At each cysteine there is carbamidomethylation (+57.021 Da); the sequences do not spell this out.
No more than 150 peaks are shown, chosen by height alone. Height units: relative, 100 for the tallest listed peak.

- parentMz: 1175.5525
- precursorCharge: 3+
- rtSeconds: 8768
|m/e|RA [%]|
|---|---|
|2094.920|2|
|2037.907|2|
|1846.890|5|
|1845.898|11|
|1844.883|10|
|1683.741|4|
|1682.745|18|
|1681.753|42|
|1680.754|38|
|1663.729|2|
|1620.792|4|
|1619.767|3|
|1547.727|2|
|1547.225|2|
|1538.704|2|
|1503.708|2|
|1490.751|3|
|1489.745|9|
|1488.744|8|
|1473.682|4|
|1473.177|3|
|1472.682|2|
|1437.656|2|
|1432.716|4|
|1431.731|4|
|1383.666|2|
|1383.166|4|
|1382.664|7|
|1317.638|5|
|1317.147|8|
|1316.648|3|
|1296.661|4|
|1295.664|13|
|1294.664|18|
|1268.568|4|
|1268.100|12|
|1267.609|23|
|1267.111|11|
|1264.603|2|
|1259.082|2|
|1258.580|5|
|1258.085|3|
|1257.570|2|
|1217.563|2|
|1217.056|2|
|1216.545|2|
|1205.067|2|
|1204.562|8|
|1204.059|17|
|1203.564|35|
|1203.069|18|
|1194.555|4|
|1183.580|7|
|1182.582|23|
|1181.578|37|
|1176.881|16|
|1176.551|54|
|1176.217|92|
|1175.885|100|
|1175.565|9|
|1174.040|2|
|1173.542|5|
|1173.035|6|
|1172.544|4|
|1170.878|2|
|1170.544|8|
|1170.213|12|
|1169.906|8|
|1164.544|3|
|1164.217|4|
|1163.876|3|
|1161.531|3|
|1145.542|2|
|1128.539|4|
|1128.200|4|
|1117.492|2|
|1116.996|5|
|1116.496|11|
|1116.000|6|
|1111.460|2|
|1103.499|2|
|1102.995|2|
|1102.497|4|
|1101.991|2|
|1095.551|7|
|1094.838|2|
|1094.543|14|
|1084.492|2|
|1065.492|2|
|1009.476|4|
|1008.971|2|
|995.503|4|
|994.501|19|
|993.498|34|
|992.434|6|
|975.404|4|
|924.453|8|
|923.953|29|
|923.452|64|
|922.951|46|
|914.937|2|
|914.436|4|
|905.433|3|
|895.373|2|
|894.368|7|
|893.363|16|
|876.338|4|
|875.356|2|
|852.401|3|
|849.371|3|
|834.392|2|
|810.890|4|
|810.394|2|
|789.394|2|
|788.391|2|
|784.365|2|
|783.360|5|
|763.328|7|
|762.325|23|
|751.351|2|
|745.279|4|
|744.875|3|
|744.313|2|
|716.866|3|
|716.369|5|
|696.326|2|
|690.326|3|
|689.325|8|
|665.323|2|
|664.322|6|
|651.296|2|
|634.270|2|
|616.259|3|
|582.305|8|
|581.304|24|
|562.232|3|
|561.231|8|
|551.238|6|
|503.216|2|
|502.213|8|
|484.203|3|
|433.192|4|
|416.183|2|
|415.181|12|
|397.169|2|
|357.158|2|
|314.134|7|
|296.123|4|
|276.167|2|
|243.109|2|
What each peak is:
276.167,y2
581.304,y5
696.326,y6
783.360,y7
993.498,y9
1094.543,y10
1181.578,y11
1294.664,y12
1431.731,y13
716.369,y13 2+
1488.744,y14
744.875,y14 2+
1619.767,y15
810.394,y15 2+
1844.883,y17
922.951,y17 2+
1008.971,y19 2+
1203.069,y22 2+
1267.111,y23 2+
1316.648,y24 2+
433.192,b4
634.270,b6
762.325,b7
893.363,b8
992.434,b9
1680.754,b15
1116.000,b20 2+
1172.544,b21 2+
1472.682,b27 2+
914.436,y17-NH3 2+
1145.542,y21-H2O 2+
1194.555,y22-NH3 2+
1437.656,y26-NH3 2+
314.134,b3-H2O
415.181,b4-H2O
502.213,b5-H2O
616.259,b6-H2O
744.313,b7-H2O
875.356,b8-H2O
876.338,b8-NH3
975.404,b9-NH3
1102.497,b10-H2O
1663.729,b15-NH3
1257.570,b23-H2O 2+
243.109,int. NQ
357.158,int. PQM
551.238,int. PQMGH
561.231,int. PYQGD
664.322,int. PQMGHL
416.183,b4-H2O iso1
503.216,b5-H2O iso1
562.232,int. PYQGD iso1
582.305,y5 iso1
665.323,int. PQMGHL iso1
716.866,y13 2+ iso1
763.328,b7 iso1
784.365,y7 iso1
810.890,y15 2+ iso1
894.368,b8 iso1
895.373,b8 iso2
914.937,y17-NH3 2+ iso1
923.452,y17 2+ iso1
923.953,y17 2+ iso2
924.453,y17 2+ iso3
994.501,y9 iso1
995.503,y9 iso2
1009.476,y19 2+ iso1
1095.551,y10 iso1
1103.499,b10-H2O iso1
1116.496,b20 2+ iso1
1116.996,b20 2+ iso2
1117.492,b20 2+ iso3
1173.035,b21 2+ iso1
1173.542,b21 2+ iso2
1174.040,b21 2+ iso3
1182.582,y11 iso1
1183.580,y11 iso2
1203.564,y22 2+ iso1
1204.059,y22 2+ iso2
1204.562,y22 2+ iso3
1267.609,y23 2+ iso1
1268.100,y23 2+ iso2
1295.664,y12 iso1
1296.661,y12 iso2
1317.147,y24 2+ iso1
1317.638,y24 2+ iso2
1473.177,b27 2+ iso1
1473.682,b27 2+ iso2
1489.745,y14 iso1
1490.751,y14 iso2
1681.753,b15 iso1
1682.745,b15 iso2
1683.741,b15 iso3
1845.898,y17 iso1
1846.890,y17 iso2
Proposed sequence: [+42.0106]-TTSTSNQMVKPYQGDPQMGHLSTPISDSAFTR
Match confidence: confident
Close rivals: -
PTMs: acetylation on the N-terminus | Share of listed intensity explained: 68% | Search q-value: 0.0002 | Observed mass: 3523.636 Da

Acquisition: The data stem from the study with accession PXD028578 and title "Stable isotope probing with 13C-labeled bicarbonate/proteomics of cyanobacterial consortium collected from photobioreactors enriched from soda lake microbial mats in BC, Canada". The sample is from Phormidium sp. OSCR. Conditions of this sample: material: cell pellet; treatment: 13C-bicarbonate (2% 13C); setting: stirred photobioreactor, 16:8 h light:dark. Proteins were proteolysed with trypsin. Mass spectrometer Q Exactive, fragmentation HCD.